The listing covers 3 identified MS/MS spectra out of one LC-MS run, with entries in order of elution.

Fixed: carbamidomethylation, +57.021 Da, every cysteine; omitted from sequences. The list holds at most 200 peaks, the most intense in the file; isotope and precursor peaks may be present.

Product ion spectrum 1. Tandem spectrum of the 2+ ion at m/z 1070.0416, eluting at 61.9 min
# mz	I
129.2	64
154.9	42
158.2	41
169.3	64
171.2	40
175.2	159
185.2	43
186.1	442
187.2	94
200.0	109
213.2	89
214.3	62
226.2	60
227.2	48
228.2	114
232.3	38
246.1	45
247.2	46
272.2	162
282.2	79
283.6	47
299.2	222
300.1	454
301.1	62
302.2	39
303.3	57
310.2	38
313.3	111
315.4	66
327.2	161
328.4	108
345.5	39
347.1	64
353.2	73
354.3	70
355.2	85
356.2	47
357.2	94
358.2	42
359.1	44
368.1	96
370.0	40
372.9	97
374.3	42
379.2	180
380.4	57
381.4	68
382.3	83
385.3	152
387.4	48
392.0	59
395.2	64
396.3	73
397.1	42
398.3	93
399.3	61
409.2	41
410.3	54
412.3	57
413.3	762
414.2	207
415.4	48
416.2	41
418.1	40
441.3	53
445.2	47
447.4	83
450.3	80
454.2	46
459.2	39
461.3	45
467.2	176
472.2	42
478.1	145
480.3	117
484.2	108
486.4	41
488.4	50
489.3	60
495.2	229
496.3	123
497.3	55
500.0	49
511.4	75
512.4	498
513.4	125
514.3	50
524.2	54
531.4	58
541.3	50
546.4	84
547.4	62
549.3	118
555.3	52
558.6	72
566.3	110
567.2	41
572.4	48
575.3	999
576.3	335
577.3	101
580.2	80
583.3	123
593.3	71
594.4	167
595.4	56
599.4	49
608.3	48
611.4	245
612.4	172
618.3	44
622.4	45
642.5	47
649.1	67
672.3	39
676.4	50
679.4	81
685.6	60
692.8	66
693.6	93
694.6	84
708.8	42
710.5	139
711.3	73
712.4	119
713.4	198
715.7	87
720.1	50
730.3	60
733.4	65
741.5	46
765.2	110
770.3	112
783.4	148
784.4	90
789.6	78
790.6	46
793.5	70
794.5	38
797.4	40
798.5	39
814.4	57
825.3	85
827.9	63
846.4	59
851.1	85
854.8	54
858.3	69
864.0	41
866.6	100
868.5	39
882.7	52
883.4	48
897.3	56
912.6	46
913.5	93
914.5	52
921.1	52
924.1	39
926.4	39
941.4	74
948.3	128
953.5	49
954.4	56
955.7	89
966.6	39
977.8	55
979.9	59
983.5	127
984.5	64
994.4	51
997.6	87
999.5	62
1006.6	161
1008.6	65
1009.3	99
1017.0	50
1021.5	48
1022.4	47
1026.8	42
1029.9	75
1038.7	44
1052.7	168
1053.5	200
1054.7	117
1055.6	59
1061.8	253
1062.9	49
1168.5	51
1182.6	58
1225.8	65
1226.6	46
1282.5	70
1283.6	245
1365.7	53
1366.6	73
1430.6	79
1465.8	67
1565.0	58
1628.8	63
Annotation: 575.3 y5; 413.3 b4; 512.4 b5; 300.1 b3; 186.1 b2; 576.3 y5 iso1; 611.4 b6; 495.2 b5-NH3; 414.2 b4 iso1; 379.2 y3; 594.4 b6-NH3; 272.2 a3; 175.2 y1; 385.3 a4; 783.4 y7; 710.5 b7; 983.5 y9; 513.4 b5 iso1; 583.3 a6; 712.4 y6; 484.2 a5; 784.4 y7 iso1; 282.2 b3-H2O; 711.3 b7 iso1; 396.3 b4-NH3; 593.3 b6-H2O; 395.2 b4-H2O; 984.5 y9 iso1; 380.4 y3 iso1; 595.4 b6-NH3 iso1; 1168.5 y11; 953.5 b10-H2O; 461.3 y4-NH3
Call: NANLVVVM[+15.9949]GGNAAEAHPVGFR, 99%
Modified residues: oxidation on M8 | Error: -0.2 ppm | Measured neutral mass: 2138.069 Da

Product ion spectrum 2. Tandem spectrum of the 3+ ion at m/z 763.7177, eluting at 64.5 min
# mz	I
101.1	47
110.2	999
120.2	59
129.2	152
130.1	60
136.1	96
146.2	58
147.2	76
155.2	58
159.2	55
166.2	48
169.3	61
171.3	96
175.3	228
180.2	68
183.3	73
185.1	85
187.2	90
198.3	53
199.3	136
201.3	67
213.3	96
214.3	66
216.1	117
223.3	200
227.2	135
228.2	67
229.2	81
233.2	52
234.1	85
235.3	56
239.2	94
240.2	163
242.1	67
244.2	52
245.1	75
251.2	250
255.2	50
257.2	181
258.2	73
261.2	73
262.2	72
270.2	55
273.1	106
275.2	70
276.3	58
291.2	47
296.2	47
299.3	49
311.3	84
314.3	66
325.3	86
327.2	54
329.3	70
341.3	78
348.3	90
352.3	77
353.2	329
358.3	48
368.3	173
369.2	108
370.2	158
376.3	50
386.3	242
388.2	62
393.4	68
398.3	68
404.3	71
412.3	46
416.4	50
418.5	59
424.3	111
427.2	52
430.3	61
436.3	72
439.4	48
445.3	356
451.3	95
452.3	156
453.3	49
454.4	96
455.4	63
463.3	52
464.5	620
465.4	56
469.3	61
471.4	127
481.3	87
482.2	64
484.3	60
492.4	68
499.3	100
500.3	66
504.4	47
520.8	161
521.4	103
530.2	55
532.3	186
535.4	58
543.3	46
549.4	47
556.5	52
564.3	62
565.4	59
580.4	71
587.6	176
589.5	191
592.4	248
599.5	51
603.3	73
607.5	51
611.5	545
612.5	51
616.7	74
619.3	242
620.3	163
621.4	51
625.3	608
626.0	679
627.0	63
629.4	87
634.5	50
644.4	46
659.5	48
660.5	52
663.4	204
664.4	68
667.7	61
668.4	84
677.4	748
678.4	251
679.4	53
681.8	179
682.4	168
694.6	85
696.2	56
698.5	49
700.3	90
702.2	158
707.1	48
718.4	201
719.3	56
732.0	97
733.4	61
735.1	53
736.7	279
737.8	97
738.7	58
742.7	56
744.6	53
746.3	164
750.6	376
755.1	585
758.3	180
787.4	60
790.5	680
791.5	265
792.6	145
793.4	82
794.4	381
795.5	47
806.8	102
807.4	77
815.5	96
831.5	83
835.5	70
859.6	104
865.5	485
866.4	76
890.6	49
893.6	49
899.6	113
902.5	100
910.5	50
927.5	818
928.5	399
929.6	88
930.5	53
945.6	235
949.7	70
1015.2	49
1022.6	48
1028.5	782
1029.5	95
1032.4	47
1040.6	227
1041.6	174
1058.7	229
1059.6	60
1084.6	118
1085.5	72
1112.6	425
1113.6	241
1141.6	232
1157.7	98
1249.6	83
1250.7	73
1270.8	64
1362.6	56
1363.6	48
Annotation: 110.2 immonium H; 927.5 y8; 677.4 y6; 790.5 y7; 464.5 y8^2; 625.3 b11^2; 1112.6 b10; 928.5 y8 iso1; 750.6 b13^2; 791.5 y7 iso1; 678.4 y6 iso1; 1113.6 b10 iso1; 175.3 y1; 1040.6 y9; 589.5 y10^2; 681.8 b12^2; 587.6 y15^3; 1041.6 y9 iso1; 899.6 b16^2; 806.8 b14^2; 902.5 b8; 815.5 b7; 187.2 b2; 694.6 y12^2; 668.4 b6-H2O; 1249.6 b11; 1250.7 b11 iso1; 1362.6 b12; 530.2 b5; 1363.6 b12 iso1
Call: GEIDDRESPLHIHLGQVMSR, 99%
Modified residues: none | Error: -0.8 ppm | Measured neutral mass: 2288.131 Da

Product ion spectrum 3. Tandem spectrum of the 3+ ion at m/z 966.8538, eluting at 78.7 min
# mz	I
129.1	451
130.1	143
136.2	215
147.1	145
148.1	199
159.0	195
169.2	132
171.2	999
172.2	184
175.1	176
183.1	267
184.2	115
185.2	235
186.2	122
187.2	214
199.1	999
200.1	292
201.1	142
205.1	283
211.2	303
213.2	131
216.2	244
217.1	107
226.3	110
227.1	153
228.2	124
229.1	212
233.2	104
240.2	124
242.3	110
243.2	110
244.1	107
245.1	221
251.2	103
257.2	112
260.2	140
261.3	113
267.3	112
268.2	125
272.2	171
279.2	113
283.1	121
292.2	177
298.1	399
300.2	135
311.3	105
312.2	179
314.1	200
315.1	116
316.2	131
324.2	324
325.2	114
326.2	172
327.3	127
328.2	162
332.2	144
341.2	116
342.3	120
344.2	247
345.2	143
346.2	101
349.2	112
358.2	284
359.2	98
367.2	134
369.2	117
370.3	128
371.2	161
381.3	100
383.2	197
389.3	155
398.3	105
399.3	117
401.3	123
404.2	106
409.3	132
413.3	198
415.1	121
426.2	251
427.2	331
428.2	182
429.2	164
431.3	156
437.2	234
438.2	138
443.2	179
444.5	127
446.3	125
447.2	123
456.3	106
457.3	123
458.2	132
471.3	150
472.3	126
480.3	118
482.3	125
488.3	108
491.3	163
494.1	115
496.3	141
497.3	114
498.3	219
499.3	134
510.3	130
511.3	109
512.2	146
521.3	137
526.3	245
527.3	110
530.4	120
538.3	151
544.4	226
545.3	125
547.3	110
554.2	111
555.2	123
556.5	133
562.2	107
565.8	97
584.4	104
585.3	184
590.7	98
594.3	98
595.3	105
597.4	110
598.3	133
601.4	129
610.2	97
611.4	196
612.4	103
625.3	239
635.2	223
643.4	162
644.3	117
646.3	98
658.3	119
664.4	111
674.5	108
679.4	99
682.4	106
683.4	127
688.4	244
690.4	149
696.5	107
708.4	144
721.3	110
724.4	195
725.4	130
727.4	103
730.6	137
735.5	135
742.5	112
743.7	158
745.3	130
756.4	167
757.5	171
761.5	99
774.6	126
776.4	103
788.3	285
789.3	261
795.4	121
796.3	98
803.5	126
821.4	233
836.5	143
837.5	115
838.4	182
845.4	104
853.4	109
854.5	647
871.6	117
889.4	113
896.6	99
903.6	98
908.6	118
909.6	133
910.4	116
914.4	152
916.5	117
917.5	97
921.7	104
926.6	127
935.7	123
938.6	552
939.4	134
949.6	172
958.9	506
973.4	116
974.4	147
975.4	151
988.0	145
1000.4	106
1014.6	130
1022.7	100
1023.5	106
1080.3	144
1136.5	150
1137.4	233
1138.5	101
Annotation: 199.1 b2; 171.2 a2; 958.9 y18^2; 427.2 b4; 788.3 y8; 205.1 y2; 136.2 immonium Y; 148.1 y1; 312.2 b3; 292.2 y3; 491.3 y5; 643.4 b6; 1136.5 y11; 916.5 y9; 973.4 y10; 742.5 b7; 562.2 y6; 1022.7 y20^2
Call: VVIDESVIAGQSKPLLIYGKPEAQASGE, 90%
Modified residues: none | Error: +0.3 ppm | Measured neutral mass: 2897.540 Da

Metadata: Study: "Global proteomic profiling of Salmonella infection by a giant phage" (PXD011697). Organism of origin: Salmonella phage SPN3US. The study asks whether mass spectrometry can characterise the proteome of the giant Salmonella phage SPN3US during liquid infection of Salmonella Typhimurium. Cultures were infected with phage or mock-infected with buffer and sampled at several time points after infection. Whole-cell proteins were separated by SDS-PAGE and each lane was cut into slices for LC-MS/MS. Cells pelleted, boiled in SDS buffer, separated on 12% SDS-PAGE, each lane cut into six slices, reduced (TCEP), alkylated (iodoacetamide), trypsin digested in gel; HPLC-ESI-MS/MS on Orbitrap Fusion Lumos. Sample conditions: material: cells; medium: M9CA medium with glucose. Protein cleavage by trypsin. Spectra from Orbitrap Fusion Lumos. Fragments were measured at unit resolution, so match them within 0.5 m/z.